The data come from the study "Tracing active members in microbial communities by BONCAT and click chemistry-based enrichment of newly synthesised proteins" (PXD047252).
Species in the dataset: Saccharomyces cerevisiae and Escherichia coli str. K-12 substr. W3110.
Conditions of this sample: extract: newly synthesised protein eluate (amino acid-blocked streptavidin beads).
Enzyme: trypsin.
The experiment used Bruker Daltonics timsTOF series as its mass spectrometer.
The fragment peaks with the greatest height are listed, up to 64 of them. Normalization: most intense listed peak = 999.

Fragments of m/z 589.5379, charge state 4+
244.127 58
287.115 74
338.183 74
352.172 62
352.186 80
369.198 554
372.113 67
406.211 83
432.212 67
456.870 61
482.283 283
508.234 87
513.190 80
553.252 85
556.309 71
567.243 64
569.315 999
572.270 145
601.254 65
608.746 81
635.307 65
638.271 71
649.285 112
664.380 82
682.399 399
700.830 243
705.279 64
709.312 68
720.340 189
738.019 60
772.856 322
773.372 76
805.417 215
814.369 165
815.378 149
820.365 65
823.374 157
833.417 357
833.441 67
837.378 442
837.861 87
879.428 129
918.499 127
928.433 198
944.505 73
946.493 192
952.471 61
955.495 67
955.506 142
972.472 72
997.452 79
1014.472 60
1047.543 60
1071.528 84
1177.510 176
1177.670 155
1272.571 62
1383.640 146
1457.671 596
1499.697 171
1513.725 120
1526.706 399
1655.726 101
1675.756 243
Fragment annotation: y3 at 369.198, y4 at 482.283, y5 at 569.315, y6 at 682.399, y9 at 955.495, b12++ at 700.830, b13 at 1457.671, b14++ at 772.856, b15++ at 837.378, y3-NH3 at 352.172, y6-H2O at 664.380, b12-NH3 at 1383.640, b13-H2O++ at 720.340, b14-H2O at 1526.706, b15-H2O at 1655.726, b17-H2O++ at 928.433, int(TAA) at 244.127, int(SLH) at 338.183
Peptide: KLNDDRHYTAADGSEISLHGR 0.90
Molecular formula: C98H155N33O35
Theoretical neutral mass: 2354.1363 Da
Error: -5.9 ppm
Share of listed intensity explained: 52%
Source protein: Malate synthase G (glcB, P37330)
Position in protein: 312-332
Species: Escherichia coli
Stretches of unproven order: K1-D12, H19-R21